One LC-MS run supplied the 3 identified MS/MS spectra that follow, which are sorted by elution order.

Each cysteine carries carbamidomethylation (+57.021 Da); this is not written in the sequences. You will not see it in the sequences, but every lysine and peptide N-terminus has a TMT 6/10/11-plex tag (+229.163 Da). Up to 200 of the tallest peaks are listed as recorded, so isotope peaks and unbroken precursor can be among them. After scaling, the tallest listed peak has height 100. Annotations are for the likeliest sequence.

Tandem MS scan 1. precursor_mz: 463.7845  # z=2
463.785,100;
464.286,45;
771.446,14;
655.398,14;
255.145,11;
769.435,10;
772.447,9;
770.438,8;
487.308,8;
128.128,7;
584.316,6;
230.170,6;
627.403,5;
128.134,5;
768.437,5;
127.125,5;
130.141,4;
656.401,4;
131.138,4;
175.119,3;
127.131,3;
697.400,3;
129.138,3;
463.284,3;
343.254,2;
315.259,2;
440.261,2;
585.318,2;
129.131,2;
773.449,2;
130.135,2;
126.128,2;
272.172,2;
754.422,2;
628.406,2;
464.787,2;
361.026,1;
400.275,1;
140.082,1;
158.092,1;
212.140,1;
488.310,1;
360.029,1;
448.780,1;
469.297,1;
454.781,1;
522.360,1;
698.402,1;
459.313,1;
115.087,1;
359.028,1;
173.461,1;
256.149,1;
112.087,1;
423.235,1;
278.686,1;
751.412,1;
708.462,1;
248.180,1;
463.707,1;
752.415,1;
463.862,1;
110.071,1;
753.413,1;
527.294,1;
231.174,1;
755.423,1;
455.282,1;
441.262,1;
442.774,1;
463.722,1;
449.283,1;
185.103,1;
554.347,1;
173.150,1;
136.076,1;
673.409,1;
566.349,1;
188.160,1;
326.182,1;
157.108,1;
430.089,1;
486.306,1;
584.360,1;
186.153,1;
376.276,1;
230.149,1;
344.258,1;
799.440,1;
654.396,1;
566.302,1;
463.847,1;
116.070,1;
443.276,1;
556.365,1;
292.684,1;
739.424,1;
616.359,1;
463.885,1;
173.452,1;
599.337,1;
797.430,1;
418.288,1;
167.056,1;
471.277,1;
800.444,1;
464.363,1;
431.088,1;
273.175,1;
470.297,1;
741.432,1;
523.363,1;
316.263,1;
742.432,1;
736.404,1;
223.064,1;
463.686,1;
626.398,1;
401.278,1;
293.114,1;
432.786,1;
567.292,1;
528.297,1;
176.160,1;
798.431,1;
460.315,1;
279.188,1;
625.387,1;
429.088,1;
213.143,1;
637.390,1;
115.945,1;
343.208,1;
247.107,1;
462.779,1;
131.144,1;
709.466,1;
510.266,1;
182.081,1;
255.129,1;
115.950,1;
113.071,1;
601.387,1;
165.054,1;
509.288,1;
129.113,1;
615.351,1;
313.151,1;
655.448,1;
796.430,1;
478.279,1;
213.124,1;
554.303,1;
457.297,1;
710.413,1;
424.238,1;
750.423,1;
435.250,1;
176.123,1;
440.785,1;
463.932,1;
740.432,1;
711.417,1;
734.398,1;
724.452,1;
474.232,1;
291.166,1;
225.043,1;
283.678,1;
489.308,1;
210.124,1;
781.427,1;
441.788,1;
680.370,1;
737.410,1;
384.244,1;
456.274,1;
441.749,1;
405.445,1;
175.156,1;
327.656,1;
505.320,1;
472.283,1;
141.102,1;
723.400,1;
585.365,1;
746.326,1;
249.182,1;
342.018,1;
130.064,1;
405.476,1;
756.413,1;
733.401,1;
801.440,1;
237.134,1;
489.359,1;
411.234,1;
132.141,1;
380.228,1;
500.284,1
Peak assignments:
m/z 175.12: y1
m/z 272.17: y2
m/z 343.21: y3
m/z 440.26: y4
m/z 527.29: y5
m/z 584.32: y6
m/z 343.25: b1
m/z 400.28: b2
m/z 487.31: b3
m/z 584.36: b4
m/z 655.40: b5
m/z 157.11: y1-H2O
m/z 158.09: y1-NH3
m/z 255.15: y2-NH3
m/z 326.18: y3-NH3
m/z 423.24: y4-NH3
m/z 509.29: y5-H2O
m/z 510.27: y5-NH3
m/z 566.30: y6-H2O
m/z 567.29: y6-NH3
m/z 469.30: b3-H2O
m/z 566.35: b4-H2O
m/z 637.39: b5-H2O
m/z 315.26: a1
m/z 459.31: a3
m/z 556.37: a4
m/z 627.40: a5
m/z 454.78: p-H2O++
m/z 463.79: p++
m/z 313.15: internal-GSPA
m/z 112.09: imm(R-NH3)
m/z 129.11: imm(R)
m/z 230.17: intact tag
m/z 126.13: tag reporter
m/z 127.13: tag reporter
m/z 127.13: tag reporter
m/z 128.13: tag reporter
m/z 128.13: tag reporter
m/z 129.13: tag reporter
m/z 129.14: tag reporter
m/z 130.14: tag reporter
m/z 130.14: tag reporter
m/z 131.14: tag reporter
m/z 131.14: tag reporter
m/z 132.14: tag reporter iso1
m/z 176.12: y1 iso1
m/z 231.17: intact tag iso1
m/z 256.15: y2-NH3 iso1
m/z 273.18: y2 iso1
m/z 316.26: a1 iso1
m/z 344.26: b1 iso1
m/z 401.28: b2 iso1
m/z 424.24: y4-NH3 iso1
m/z 441.26: y4 iso1
m/z 455.28: p-H2O++ iso1
m/z 460.32: a3 iso1
m/z 470.30: b3-H2O iso1
m/z 488.31: b3 iso1
m/z 528.30: y5 iso1
m/z 585.32: y6 iso1
m/z 585.37: b4 iso1
m/z 628.41: a5 iso1
m/z 656.40: b5 iso1
Top candidate: LGSPAPR (confidence 0.99)
Mass error: -0.4 ppm

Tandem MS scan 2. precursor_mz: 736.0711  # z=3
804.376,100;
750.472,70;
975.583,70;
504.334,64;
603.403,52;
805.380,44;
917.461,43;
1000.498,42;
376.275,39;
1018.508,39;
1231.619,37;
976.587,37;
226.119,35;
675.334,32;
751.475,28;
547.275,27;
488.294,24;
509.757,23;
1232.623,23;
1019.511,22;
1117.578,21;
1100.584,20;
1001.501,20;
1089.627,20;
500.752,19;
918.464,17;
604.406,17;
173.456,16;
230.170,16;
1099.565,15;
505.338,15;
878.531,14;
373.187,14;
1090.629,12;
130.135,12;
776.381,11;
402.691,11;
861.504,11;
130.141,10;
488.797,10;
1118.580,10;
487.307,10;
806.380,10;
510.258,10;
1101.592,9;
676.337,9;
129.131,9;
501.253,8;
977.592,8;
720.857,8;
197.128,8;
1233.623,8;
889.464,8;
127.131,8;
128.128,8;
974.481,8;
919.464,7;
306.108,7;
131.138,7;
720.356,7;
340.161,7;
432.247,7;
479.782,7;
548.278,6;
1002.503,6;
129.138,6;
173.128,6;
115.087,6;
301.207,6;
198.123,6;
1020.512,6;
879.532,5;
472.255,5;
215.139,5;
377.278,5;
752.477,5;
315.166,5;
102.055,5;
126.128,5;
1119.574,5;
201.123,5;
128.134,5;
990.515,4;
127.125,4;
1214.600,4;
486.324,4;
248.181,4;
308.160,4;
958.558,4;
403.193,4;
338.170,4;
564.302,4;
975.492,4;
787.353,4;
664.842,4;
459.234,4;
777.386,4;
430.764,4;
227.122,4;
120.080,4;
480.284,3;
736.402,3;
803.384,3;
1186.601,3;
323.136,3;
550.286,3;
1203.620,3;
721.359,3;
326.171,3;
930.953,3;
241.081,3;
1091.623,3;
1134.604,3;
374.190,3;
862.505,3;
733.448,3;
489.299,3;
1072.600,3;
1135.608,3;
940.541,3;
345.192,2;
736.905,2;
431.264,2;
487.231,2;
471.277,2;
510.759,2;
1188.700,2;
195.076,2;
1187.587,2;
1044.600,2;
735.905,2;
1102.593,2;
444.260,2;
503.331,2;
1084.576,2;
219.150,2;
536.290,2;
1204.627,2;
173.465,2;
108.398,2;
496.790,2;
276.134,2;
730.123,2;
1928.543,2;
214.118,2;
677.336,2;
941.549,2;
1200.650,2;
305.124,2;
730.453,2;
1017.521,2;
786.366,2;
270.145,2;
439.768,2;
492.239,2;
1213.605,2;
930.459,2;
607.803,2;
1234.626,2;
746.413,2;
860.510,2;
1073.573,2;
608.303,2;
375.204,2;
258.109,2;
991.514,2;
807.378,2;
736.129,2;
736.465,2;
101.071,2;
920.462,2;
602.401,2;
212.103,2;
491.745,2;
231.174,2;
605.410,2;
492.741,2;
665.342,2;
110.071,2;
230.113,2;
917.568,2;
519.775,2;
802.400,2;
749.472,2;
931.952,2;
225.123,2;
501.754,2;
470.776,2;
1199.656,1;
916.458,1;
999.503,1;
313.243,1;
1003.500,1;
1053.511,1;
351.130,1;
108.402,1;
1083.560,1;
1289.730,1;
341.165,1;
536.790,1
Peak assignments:
m/z 376.28: y1
m/z 504.33: y2
m/z 603.40: y3
m/z 750.47: y4
m/z 878.53: y5
m/z 439.77: y5++
m/z 975.58: y6
m/z 488.29: y6++
m/z 1089.63: y7
m/z 1188.70: y8
m/z 301.21: b1
m/z 432.25: b2
m/z 547.28: b3
m/z 675.33: b4
m/z 804.38: b5
m/z 917.46: b6
m/z 1018.51: b7
m/z 1117.58: b8
m/z 1231.62: b9
m/z 486.32: y2-H2O
m/z 487.31: y2-NH3
m/z 733.45: y4-NH3
m/z 861.50: y5-NH3
m/z 958.56: y6-NH3
m/z 479.78: y6-NH3++
m/z 1072.60: y7-NH3
m/z 786.37: b5-H2O
m/z 787.35: b5-NH3
m/z 1000.50: b7-H2O
m/z 1099.57: b8-H2O
m/z 1213.61: b9-H2O
m/z 1214.60: b9-NH3
m/z 776.38: a5
m/z 889.46: a6
m/z 990.52: a7
m/z 1203.62: a9
m/z 173.13: internal-TV-CO
m/z 197.13: internal-IT-H2O
m/z 198.12: internal-PQ-CO
m/z 201.12: internal-TV
m/z 212.10: internal-NP
m/z 214.12: internal-VN
m/z 215.14: internal-IT
m/z 226.12: internal-PQ
m/z 230.11: internal-QE-CO
m/z 258.11: internal-QE
m/z 276.13: internal-QF
m/z 315.17: internal-TVN
m/z 340.16: internal-NPQ
m/z 373.19: internal-PQF
m/z 375.20: internal-QFV
m/z 472.26: internal-PQFV
m/z 487.23: internal-NPQF
m/z 101.07: imm(Q)
m/z 102.06: imm(E)
m/z 120.08: imm(F)
m/z 230.17: intact tag
m/z 126.13: tag reporter
m/z 127.13: tag reporter
m/z 127.13: tag reporter
m/z 128.13: tag reporter
m/z 128.13: tag reporter
m/z 129.13: tag reporter
m/z 129.14: tag reporter
m/z 130.14: tag reporter
m/z 130.14: tag reporter
m/z 131.14: tag reporter
m/z 227.12: internal-PQ iso1
m/z 231.17: intact tag iso1
m/z 341.17: internal-NPQ iso1
m/z 374.19: internal-PQF iso1
m/z 377.28: y1 iso1
m/z 480.28: y6-NH3++ iso1
m/z 488.80: y6++ iso1
m/z 489.30: y6++ iso2
m/z 505.34: y2 iso1
m/z 548.28: b3 iso1
m/z 604.41: y3 iso1
m/z 605.41: y3 iso2
m/z 676.34: b4 iso1
m/z 677.34: b4 iso2
m/z 751.48: y4 iso1
m/z 752.48: y4 iso2
m/z 777.39: a5 iso1
m/z 805.38: b5 iso1
m/z 806.38: b5 iso2
m/z 807.38: b5 iso3
m/z 862.51: y5-NH3 iso1
m/z 879.53: y5 iso1
m/z 918.46: b6 iso1
m/z 919.46: b6 iso2
m/z 920.46: b6 iso3
m/z 976.59: y6 iso1
m/z 977.59: y6 iso2
m/z 991.51: a7 iso1
m/z 1001.50: b7-H2O iso1
m/z 1002.50: b7-H2O iso2
m/z 1003.50: b7-H2O iso3
m/z 1019.51: b7 iso1
m/z 1020.51: b7 iso2
m/z 1090.63: y7 iso1
m/z 1091.62: y7 iso2
m/z 1118.58: b8 iso1
m/z 1119.57: b8 iso2
m/z 1204.63: a9 iso1
m/z 1232.62: b9 iso1
m/z 1233.62: b9 iso2
m/z 1234.63: b9 iso3
Top candidate: AMDQEITVNPQFVQK (confidence 0.99)
Mass error: +2.1 ppm

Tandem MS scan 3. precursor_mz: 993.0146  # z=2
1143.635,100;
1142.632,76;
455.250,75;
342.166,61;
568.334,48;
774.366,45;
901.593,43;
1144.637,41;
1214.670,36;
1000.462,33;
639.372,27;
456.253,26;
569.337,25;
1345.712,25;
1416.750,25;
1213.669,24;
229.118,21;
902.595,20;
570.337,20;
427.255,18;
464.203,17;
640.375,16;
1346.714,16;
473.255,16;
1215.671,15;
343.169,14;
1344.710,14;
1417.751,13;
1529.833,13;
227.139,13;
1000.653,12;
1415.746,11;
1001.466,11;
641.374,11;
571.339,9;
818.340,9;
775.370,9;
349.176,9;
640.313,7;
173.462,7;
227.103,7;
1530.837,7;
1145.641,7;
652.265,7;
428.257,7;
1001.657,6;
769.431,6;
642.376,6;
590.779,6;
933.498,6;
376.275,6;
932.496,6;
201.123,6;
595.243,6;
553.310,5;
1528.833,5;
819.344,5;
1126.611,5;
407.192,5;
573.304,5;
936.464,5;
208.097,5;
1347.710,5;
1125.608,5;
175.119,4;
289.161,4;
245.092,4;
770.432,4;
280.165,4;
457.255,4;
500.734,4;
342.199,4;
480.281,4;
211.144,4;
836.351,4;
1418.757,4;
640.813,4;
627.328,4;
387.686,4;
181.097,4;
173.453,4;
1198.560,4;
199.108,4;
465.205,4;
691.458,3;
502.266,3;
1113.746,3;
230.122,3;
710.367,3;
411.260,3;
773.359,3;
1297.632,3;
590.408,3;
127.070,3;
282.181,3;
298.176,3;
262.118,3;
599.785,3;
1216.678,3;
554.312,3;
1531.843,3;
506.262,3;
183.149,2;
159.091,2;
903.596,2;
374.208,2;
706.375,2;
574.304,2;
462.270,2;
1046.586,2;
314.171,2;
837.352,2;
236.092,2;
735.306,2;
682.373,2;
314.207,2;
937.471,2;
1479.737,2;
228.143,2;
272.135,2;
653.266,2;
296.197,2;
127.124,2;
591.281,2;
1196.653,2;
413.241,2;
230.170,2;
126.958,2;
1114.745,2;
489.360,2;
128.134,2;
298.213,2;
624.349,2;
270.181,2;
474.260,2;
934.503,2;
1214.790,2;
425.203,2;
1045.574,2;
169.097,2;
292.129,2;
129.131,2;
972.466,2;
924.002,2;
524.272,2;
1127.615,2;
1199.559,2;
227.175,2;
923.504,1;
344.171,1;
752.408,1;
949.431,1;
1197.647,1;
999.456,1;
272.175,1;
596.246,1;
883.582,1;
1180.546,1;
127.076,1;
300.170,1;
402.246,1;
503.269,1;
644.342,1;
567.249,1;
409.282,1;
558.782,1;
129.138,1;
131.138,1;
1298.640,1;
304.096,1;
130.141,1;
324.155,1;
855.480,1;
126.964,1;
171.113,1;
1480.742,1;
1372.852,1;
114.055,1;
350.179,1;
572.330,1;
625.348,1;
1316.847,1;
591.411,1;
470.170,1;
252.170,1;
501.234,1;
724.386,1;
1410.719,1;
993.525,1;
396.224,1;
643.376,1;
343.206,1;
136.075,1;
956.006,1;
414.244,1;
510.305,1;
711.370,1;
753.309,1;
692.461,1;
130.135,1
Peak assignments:
m/z 262.12: y2
m/z 473.26: b3
m/z 627.33: b5
m/z 774.37: b6
m/z 1000.46: b8
m/z 1198.56: b10
m/z 1297.63: b11
m/z 1410.72: b12
m/z 455.25: b3-H2O
m/z 710.37: b6-CH4SO
m/z 936.46: b8-CH4SO
m/z 1180.55: b10-H2O
m/z 1346.71: b12-CH4SO
m/z 1479.74: b13-H2O
m/z 972.47: a8
m/z 159.09: imm(W)
m/z 230.17: intact tag
m/z 127.12: tag reporter
m/z 128.13: tag reporter
m/z 129.13: tag reporter
m/z 129.14: tag reporter
m/z 130.14: tag reporter
m/z 130.14: tag reporter
m/z 131.14: tag reporter
m/z 456.25: b3-H2O iso1
m/z 457.26: b3-H2O iso2
m/z 474.26: b3 iso1
m/z 711.37: b6-CH4SO iso1
m/z 775.37: b6 iso1
m/z 937.47: b8-CH4SO iso1
m/z 1001.47: b8 iso1
m/z 1199.56: b10 iso1
m/z 1298.64: b11 iso1
m/z 1347.71: b12-CH4SO iso1
m/z 1480.74: b13-H2O iso1
Top candidate: GADPGM[+15.9949]PEPTVLSLLWG (confidence 0.98)
Mass error: -1.6 ppm

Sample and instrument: Organism: Homo sapiens. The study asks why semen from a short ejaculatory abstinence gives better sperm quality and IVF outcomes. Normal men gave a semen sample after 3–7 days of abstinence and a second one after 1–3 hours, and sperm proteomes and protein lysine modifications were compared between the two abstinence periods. Recorded for this sample: material: sperm from semen; clinical group: normal. Proteins were proteolysed with trypsin. Acquisition: HCD on Orbitrap Fusion.